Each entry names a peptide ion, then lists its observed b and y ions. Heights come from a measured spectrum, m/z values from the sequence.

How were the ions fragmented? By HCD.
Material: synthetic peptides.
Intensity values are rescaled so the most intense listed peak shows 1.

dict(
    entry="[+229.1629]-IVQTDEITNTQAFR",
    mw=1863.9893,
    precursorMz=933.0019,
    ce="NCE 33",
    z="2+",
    msms=[(343.254,1.000,"b1"),(442.323,0.580,"b2"),(915.498,0.410,"b6"),(1079.548,0.400,"y9"),(786.456,0.380,"b5"),(175.119,0.370,"y1"),(570.381,0.340,"b3"),(1522.750,0.270,"y13"),(1028.583,0.200,"b7"),(1295.623,0.190,"y11"),(950.505,0.180,"y8"),(1423.681,0.180,"y12"),(837.421,0.130,"y7"),(1194.575,0.130,"y10"),(1129.630,0.100,"b8"),(736.374,0.090,"y6"),(393.224,0.080,"y3"),(521.283,0.080,"y4"),(671.429,0.080,"b4"),(622.331,0.070,"y5"),(1543.817,0.060,"b12"),(322.187,0.040,"y2"),(1690.885,0.040,"b13")]
)

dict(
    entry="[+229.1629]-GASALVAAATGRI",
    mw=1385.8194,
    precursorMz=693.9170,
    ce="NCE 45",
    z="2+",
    msms=[(629.382,1.000,"b5"),(516.298,0.590,"b4"),(728.450,0.400,"b6"),(445.261,0.280,"b3"),(287.192,0.250,"b1"),(799.488,0.220,"b7"),(358.229,0.170,"b2"),(517.309,0.130,"y5"),(758.452,0.110,"y8"),(870.525,0.090,"b8"),(446.272,0.080,"y4"),(628.370,0.080,"b12(2+)"),(871.536,0.080,"y9"),(659.383,0.070,"y7"),(345.224,0.050,"y3"),(588.346,0.050,"y6"),(942.573,0.050,"y10"),(288.203,0.040,"y2"),(1029.605,0.040,"y11"),(515.306,0.030,"y11(2+)"),(941.562,0.030,"b9"),(1100.642,0.030,"y12"),(132.102,0.010,"y1")]
)

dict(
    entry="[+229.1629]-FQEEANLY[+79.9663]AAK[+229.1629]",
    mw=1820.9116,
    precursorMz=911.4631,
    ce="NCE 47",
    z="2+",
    msms=[(377.239,1.000,"b1"),(505.297,0.610,"b2"),(376.276,0.570,"y1"),(634.340,0.430,"b3"),(763.382,0.370,"b4"),(447.313,0.320,"y2"),(948.462,0.240,"b6"),(518.350,0.210,"y3"),(834.419,0.180,"b5"),(1061.547,0.050,"b7"),(761.380,0.040,"y4"),(874.464,0.020,"y5")]
)

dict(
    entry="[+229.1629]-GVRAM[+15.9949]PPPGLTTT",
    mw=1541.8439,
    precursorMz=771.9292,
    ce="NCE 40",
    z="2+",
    msms=[(554.810,1.000,"b9(2+)"),(686.372,0.929,"y7"),(221.113,0.786,"y2"),(429.247,0.536,"b6(2+)"),(783.425,0.500,"y8"),(1322.745,0.500,"b11"),(611.352,0.464,"b10(2+)"),(477.773,0.428,"b7(2+)"),(542.361,0.428,"b3"),(613.398,0.393,"b4"),(120.066,0.357,"y1"),(760.434,0.322,"b5"),(661.876,0.286,"b11(2+)"),(1108.614,0.286,"b9"),(386.260,0.250,"b2"),(589.319,0.250,"y6"),(287.192,0.179,"b1"),(1221.698,0.143,"b10"),(526.300,0.071,"b8(2+)"),(322.161,0.036,"y3")]
)

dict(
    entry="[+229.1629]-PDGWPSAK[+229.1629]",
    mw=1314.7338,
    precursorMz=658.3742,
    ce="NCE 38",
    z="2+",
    msms=[(631.398,1.000,"y4"),(442.250,0.630,"b2"),(685.351,0.380,"b4"),(874.498,0.290,"y6"),(376.276,0.250,"y1"),(499.271,0.240,"b3"),(447.313,0.110,"y2"),(817.477,0.070,"y5"),(534.345,0.060,"y3"),(869.435,0.040,"b6"),(940.473,0.040,"b7"),(989.525,0.030,"y7"),(782.403,0.010,"b5")]
)

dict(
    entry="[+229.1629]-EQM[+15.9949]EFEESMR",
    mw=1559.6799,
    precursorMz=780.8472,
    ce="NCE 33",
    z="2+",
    msms=[(175.119,1.000,"y1"),(393.191,0.915,"y3"),(359.213,0.898,"b1"),(522.234,0.678,"y4"),(798.345,0.525,"y6"),(763.349,0.339,"b4"),(487.271,0.305,"b2"),(927.388,0.203,"y7"),(1168.503,0.203,"b7"),(1039.460,0.186,"b6"),(910.418,0.136,"b5"),(306.159,0.119,"y2"),(634.307,0.085,"b3"),(651.277,0.068,"y5"),(1202.482,0.068,"y9"),(1255.535,0.068,"b8")]
)

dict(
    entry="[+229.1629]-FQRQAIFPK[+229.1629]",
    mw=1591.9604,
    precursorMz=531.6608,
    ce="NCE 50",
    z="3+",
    msms=[(473.328,1.000,"y2"),(376.276,0.940,"y1"),(377.239,0.700,"b1"),(505.297,0.570,"b2"),(331.203,0.370,"b3(2+)"),(661.398,0.360,"b3"),(395.232,0.220,"b4(2+)"),(620.397,0.210,"y3"),(789.457,0.160,"b4"),(430.751,0.130,"b5(2+)"),(237.168,0.090,"y2(2+)"),(487.293,0.070,"b6(2+)"),(973.578,0.070,"b6"),(860.494,0.060,"b5")]
)

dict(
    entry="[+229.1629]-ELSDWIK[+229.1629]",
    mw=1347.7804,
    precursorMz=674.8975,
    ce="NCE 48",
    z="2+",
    msms=[(674.356,1.000,"b4"),(359.213,0.990,"b1"),(376.276,0.680,"y1"),(472.297,0.250,"b2"),(489.360,0.210,"y2"),(559.329,0.140,"b3"),(860.435,0.070,"b5"),(790.466,0.030,"y4"),(877.498,0.030,"y5"),(973.519,0.020,"b6"),(990.582,0.020,"y6")]
)